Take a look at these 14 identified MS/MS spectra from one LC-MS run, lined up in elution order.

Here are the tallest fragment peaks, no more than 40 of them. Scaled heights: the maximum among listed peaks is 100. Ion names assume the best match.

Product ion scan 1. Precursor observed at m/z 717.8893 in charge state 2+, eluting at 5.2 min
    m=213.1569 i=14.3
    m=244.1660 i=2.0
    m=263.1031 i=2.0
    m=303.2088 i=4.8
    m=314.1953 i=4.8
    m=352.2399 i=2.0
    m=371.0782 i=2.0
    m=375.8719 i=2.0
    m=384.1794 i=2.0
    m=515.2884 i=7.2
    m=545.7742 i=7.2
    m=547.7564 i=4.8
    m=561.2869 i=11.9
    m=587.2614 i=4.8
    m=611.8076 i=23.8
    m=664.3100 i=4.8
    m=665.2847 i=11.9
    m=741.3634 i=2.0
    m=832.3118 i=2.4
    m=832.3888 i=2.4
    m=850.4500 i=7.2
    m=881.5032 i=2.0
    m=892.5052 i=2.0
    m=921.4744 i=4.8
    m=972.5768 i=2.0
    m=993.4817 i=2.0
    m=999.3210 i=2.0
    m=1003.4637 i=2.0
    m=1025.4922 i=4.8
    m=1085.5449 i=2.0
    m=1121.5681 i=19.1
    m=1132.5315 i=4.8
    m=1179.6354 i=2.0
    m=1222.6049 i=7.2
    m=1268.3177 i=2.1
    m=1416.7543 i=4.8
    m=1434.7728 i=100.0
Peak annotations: y2 +RK at 303.2088; y4 +PD at 515.2884; y7 +PTH at 850.4500; y10 +PSS at 1121.5681; y10^2+ at 561.2869; y11 +T at 1222.6049; y11^2+ at 611.8076; b2 +VI at 213.1569; b11 at 1132.5315
Best candidate: VITPSSPTHPDRK
Reliability: good, 90%
Measured neutral mass: 1433.764 Da

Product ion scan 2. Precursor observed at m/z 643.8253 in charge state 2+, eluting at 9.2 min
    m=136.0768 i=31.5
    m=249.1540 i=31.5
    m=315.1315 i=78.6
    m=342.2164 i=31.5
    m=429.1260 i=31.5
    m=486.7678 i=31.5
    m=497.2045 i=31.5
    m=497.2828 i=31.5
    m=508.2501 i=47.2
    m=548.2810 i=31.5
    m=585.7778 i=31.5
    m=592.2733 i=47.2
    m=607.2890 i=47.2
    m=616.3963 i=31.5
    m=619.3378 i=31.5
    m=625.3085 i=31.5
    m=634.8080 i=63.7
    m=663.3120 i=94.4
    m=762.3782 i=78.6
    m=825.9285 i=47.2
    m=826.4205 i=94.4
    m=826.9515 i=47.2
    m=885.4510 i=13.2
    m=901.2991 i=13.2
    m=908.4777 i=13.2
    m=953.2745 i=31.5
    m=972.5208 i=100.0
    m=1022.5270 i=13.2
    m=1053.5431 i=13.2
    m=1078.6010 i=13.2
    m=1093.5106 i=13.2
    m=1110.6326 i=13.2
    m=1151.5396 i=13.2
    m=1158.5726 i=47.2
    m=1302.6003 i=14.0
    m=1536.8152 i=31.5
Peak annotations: y5 at 592.2733; y6 +A at 663.3120; y7 +V at 762.3782; y9 +PI at 972.5208; y9^2+ at 486.7678; y11 +GE at 1158.5726; b3 +QGE at 315.1315; b5-NH3 at 508.2501; precursor-H2O^2+ at 634.8080
Best candidate: QGEPIVAPSM(ox)NK
Reliability: good, 90%
Measured neutral mass: 1285.636 Da

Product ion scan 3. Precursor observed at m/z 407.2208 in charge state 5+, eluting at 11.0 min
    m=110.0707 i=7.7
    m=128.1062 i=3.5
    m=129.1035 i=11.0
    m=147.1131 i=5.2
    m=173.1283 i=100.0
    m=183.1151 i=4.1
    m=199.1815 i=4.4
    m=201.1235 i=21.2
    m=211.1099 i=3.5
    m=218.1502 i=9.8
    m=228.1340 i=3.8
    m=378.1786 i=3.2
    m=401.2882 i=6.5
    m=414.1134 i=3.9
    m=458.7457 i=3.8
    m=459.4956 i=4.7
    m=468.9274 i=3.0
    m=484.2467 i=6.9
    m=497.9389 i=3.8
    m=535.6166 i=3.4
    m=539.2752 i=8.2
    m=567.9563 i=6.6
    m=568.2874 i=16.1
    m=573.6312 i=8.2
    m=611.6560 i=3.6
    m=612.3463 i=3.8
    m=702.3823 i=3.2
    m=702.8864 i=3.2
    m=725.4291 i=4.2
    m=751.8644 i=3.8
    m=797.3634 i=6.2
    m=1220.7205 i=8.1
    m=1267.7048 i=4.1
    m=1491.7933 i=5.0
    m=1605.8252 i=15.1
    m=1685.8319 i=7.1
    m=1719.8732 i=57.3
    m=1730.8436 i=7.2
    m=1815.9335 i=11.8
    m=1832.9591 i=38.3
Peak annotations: y1 +K at 147.1131; y2 +A at 218.1502; y4 +HE at 484.2467; y5 +K at 612.3463; y6 +I at 725.4291; y11^2+ at 702.3823; y13^3+ +NS at 535.6166; y14^3+ +N at 573.6312; b2 +SL at 201.1235; y1-H2O at 129.1035; b2-H2O at 183.1151; a2 at 173.1283; internal LN at 228.1340; Imm-H at 110.0707; y11^2+ iso1 at 702.8864
Best candidate: SLLNNSHLYHQIKHEAK
Reliability: firm, 99%
Measured neutral mass: 2031.068 Da

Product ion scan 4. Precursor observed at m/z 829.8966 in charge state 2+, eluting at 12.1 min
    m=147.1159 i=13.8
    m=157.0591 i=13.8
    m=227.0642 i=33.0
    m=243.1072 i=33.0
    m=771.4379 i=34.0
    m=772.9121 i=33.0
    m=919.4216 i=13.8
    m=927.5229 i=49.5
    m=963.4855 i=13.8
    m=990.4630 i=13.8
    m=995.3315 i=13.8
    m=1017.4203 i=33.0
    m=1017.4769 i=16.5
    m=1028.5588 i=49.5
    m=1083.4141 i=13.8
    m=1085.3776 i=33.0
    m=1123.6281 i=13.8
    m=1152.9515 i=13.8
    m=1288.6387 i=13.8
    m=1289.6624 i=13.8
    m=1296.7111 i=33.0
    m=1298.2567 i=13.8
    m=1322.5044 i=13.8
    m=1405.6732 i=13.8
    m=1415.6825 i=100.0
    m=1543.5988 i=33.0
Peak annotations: y1 +K at 147.1159; y7 at 771.4379; y9 +GV at 927.5229; y10 +T at 1028.5588; y14 at 1415.6825; b10 at 1017.4203; b2-NH3 at 227.0642
Best candidate: DQSDQGTGVEAPVVEK
Reliability: good, 90%
Measured neutral mass: 1657.779 Da

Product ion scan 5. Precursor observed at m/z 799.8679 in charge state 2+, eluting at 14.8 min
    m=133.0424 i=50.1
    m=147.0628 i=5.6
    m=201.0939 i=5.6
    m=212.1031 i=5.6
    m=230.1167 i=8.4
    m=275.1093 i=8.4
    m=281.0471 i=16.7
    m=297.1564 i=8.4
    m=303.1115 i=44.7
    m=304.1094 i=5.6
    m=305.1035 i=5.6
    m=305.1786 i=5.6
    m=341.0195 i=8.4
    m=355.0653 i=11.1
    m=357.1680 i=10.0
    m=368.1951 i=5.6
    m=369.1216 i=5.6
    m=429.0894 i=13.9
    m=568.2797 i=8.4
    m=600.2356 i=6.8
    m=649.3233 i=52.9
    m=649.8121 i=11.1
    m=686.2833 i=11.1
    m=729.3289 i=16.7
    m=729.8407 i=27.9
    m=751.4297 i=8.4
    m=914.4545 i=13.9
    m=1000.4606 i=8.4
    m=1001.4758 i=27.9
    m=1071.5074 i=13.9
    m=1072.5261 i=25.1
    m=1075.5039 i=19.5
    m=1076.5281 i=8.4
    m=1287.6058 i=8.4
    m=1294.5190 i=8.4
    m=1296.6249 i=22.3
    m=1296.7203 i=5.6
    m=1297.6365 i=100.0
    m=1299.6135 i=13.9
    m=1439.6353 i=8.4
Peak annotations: y3 +SAK at 305.1786; y6 +GTW at 649.3233; y9 +SYT at 1000.4606; y10 +A at 1071.5074; y12 +PQ at 1296.6249; b3 +AAC(cam) at 303.1115; b7 at 686.2833; b12 at 1294.5190; a3 at 275.1093; Imm-C(cam) at 133.0424
Best candidate: AAC(cam)PQASYTGTWSAK
Reliability: good, 90%
Measured neutral mass: 1597.721 Da

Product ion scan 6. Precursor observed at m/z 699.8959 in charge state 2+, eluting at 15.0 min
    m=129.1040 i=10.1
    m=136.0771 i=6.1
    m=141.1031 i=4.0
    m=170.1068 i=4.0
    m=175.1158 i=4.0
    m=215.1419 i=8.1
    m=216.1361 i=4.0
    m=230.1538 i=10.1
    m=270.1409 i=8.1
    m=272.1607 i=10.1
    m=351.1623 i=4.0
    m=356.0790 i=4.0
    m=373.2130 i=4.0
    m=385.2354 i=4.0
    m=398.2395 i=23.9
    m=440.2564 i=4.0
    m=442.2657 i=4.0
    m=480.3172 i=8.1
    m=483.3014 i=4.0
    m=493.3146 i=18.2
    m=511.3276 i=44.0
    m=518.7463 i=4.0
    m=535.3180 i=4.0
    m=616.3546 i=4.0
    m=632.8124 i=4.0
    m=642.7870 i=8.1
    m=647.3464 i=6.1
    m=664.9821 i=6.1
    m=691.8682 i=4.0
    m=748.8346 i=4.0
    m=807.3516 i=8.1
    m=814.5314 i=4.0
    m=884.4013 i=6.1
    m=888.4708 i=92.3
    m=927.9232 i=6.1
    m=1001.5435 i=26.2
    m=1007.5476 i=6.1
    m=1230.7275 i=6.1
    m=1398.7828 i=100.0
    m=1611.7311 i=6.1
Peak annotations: y1 +R at 175.1158; y8 at 888.4708; y9 +I at 1001.5435; b3 +APT at 270.1409; b4 +K at 398.2395; b5 +I at 511.3276; b5-H2O at 493.3146; a2 at 141.1031; precursor at 1398.7828
Best candidate: APTKIPVAFNANR
Reliability: good, 90%
Measured neutral mass: 1397.777 Da

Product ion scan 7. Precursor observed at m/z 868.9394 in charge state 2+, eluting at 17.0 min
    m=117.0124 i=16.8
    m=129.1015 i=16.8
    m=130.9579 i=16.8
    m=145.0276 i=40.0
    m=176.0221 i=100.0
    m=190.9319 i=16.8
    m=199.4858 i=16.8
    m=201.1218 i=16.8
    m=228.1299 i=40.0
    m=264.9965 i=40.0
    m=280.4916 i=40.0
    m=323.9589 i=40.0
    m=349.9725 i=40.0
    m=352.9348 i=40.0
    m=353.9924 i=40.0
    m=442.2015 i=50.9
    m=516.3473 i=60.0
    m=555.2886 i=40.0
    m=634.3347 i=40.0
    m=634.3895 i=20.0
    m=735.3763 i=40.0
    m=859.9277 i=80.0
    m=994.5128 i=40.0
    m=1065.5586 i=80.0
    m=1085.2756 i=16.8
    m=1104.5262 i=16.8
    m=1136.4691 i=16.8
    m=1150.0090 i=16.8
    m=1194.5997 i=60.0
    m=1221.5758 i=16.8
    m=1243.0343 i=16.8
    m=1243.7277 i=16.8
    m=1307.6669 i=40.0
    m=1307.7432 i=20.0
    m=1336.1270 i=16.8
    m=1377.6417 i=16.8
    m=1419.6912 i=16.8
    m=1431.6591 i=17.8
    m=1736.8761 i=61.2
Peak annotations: y4 at 516.3473; y8 at 994.5128; y9 +A at 1065.5586; y10 +E at 1194.5997; y11 +L at 1307.6669; y1-H2O at 129.1015; precursor-H2O^2+ at 859.9277
Best candidate: ETAQLEAESFDLKQK
Reliability: good, 90%
Measured neutral mass: 1735.864 Da

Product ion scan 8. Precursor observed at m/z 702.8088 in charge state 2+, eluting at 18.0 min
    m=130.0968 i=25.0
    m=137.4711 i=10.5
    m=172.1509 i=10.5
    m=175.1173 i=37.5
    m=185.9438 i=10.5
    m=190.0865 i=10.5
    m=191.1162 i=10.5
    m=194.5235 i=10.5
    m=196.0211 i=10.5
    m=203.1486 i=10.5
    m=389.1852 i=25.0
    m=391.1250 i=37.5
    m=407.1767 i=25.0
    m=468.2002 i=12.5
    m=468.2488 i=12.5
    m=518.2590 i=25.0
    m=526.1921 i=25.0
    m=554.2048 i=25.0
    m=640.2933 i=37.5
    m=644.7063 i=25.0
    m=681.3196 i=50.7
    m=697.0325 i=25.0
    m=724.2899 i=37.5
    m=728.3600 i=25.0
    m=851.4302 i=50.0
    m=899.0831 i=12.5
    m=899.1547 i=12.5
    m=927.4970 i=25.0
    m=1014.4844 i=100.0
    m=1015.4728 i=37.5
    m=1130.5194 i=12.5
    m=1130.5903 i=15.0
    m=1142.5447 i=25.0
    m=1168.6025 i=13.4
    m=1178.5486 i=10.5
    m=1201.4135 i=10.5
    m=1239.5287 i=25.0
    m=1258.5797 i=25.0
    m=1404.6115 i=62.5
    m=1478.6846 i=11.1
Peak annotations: y1 +R at 175.1173; y5 at 681.3196; y7 +GL at 851.4302; y8 +Y at 1014.4844; y9 +Q at 1142.5447; b3 +M(ox)DQ at 391.1250; b6 +YGL at 724.2899; y6-NH3^2+ at 389.1852; precursor at 1404.6115
Best candidate: M(ox)DQYGLVDYER
Reliability: firm, 99%
Measured neutral mass: 1403.603 Da

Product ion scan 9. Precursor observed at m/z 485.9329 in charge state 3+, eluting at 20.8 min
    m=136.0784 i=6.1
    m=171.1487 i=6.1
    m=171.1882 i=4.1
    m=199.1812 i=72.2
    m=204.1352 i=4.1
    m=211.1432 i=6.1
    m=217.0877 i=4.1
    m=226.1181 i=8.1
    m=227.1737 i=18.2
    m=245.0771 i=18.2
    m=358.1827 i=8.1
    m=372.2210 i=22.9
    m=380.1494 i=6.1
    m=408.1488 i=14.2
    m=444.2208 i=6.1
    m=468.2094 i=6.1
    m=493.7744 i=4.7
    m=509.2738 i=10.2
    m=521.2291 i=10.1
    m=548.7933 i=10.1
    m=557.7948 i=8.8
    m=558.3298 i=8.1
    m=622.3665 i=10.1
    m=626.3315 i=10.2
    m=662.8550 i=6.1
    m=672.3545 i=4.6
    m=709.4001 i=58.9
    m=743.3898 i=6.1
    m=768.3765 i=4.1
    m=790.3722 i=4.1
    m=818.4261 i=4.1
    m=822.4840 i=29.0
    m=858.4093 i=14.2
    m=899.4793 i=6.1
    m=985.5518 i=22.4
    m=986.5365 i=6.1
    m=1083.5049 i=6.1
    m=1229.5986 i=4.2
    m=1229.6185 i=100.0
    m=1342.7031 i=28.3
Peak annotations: y3 +PQK at 372.2210; y4 +H at 509.2738; y5 +L at 622.3665; y6 +S at 709.4001; y7 +L at 822.4840; y8 +Y at 985.5518; y9^2+ +E at 557.7948; y10 +D at 1229.6185; y11 +L at 1342.7031; b2 +IL at 227.1737; y9-H2O^2+ at 548.7933; y11-H2O^2+ at 662.8550; a2 at 199.1812; internal PQ at 226.1181; internal DE at 245.0771; Imm-Y at 136.0784
Best candidate: ILDEYLSLHPQK
Reliability: firm, 99%
Measured neutral mass: 1454.777 Da

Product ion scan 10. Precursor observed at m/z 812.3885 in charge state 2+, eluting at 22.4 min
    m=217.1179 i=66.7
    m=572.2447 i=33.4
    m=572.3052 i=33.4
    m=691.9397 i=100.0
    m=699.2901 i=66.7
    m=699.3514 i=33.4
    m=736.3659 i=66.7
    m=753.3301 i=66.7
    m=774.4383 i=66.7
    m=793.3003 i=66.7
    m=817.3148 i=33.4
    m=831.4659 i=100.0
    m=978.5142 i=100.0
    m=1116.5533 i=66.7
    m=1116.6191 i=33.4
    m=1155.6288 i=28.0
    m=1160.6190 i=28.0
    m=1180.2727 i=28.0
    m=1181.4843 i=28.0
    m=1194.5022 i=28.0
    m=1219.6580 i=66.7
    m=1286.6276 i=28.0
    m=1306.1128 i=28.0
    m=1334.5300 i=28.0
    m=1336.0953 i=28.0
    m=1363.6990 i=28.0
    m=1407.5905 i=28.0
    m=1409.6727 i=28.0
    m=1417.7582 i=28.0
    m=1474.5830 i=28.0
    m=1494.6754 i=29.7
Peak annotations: y8 at 774.4383; y9 +G at 831.4659; y10 +F at 978.5142; y13 +GAL at 1219.6580; b7 at 793.3003; b12 at 1194.5022
Best candidate: EC(cam)DGALFGAVSSPSVK
Reliability: good, 90%
Measured neutral mass: 1622.762 Da

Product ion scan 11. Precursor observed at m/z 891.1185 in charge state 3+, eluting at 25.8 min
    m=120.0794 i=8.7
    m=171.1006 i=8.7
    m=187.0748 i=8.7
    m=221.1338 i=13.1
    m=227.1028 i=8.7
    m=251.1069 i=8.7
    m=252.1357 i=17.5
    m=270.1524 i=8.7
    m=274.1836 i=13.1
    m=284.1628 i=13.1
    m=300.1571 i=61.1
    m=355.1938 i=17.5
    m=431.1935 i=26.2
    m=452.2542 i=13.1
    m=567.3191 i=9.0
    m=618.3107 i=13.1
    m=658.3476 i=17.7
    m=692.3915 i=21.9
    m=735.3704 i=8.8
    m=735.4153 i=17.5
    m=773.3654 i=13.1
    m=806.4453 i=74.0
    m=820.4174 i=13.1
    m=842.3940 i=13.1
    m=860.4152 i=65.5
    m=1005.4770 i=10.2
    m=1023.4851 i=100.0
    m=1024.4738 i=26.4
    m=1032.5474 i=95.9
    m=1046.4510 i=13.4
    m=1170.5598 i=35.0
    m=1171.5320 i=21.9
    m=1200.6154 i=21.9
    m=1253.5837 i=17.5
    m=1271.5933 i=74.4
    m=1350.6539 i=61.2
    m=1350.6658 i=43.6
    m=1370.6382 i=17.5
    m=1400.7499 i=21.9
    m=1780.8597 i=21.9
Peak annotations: y2 +VR at 274.1836; y6 at 658.3476; y7 +D at 773.3654; y8 +S at 860.4152; y9 +Y at 1023.4851; y10 +F at 1170.5598; y11 +T at 1271.5933; y12 +V at 1370.6382; y15^2+ +PAT at 820.4174; b8 at 806.4453; b9^2+ +P at 452.2542; b10 +E at 1032.5474; b12 +PA at 1200.6154; b14 +TV at 1400.7499; y8-H2O at 842.3940; y9-H2O at 1005.4770; y11-H2O at 1253.5837; internal PE at 227.1028; Imm-F at 120.0794
Best candidate: SILHAIGNPEPATVTFYSDSPAEVR
Reliability: firm, 99%
Measured neutral mass: 2670.334 Da
Looks chimeric with: LGEMPADQGFPAYLGSK, 2+, precursor 890.93. Ions: b3 at 300.1571; b4 at 431.1935; b10 at 1046.4510; y13 at 1350.6658

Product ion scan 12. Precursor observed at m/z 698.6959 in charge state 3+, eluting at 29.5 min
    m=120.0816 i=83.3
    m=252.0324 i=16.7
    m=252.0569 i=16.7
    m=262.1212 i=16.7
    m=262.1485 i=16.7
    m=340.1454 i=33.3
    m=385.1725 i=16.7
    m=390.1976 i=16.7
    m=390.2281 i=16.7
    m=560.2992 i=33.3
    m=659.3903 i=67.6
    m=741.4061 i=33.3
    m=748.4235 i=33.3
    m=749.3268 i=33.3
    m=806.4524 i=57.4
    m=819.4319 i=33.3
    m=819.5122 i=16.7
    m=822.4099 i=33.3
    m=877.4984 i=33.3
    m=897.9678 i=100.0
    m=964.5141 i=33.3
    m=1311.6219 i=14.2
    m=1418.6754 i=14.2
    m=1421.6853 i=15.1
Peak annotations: y2 +SR at 262.1485; y6 at 659.3903; y7 +F at 806.4524; y8 +A at 877.4984; y9 +S at 964.5141; Imm-F at 120.0816
Best candidate: EGDIIITETGTSAFGIVQSR
Reliability: good, 90%
Measured neutral mass: 2093.066 Da

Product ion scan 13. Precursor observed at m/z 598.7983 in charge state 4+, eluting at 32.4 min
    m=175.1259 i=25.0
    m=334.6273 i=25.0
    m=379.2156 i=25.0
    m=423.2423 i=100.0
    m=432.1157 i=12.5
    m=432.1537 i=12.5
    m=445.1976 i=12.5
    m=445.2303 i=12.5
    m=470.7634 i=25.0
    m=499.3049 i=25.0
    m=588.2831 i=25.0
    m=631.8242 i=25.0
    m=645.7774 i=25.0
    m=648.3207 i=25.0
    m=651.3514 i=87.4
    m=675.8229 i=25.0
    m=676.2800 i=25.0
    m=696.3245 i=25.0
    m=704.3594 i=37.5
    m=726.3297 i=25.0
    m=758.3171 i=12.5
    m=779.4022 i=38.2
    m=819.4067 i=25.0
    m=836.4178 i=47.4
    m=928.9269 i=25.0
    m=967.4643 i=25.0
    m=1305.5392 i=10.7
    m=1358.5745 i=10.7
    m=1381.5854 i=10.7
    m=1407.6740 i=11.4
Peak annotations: y3 +TFR at 423.2423; y5 +DL at 651.3514; y6 +Q at 779.4022; y7 +G at 836.4178; y8 +M at 967.4643; b15^2+ at 928.9269; y7-NH3 at 819.4067; b11-H2O^2+ at 704.3594; internal MGQD at 432.1537
Best candidate: EWFHLEKEVNLMGQDLTFR
Reliability: good, 90%
Measured neutral mass: 2391.164 Da

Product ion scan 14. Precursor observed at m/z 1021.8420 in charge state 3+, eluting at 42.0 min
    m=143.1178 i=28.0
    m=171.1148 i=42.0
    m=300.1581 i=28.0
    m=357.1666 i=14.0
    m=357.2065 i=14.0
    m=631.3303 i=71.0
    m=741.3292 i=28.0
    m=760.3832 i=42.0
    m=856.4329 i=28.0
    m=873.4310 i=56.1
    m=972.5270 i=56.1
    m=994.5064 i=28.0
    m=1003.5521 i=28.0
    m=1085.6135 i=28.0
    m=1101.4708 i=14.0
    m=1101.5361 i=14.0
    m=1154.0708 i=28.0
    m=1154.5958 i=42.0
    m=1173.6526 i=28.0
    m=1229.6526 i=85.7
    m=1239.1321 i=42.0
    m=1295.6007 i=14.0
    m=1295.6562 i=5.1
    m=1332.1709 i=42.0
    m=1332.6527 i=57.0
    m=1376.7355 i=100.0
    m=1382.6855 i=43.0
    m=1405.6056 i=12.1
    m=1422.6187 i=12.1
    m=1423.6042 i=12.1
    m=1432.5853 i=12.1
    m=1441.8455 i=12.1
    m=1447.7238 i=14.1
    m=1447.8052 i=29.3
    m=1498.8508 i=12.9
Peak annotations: y5 at 631.3303; y6 +E at 760.3832; y8 +VL at 972.5270; y9 +L at 1085.6135; y11 +GS at 1229.6526; y12 +F at 1376.7355; y21^2+ at 1154.0708; y23^2+ +GI at 1239.1321; y25^2+ +GE at 1332.1709; y26^2+ +T at 1382.6855; b2 +AV at 171.1148; b3 +E at 300.1581; y7-NH3 at 856.4329; y19-H2O^2+ at 994.5064; a2 at 143.1178
Best candidate: AVETGEGIDWSTGEALAFGSLVLEGYHVR
Reliability: good, 90%
Measured neutral mass: 3062.504 Da

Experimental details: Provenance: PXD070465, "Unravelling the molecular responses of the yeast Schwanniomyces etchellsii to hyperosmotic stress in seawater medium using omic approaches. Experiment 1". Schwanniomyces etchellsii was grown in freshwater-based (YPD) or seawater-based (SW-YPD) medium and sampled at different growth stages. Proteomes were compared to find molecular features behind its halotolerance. Proteins were digested with trypsin. Acquisition instrument: TripleTOF 6600+.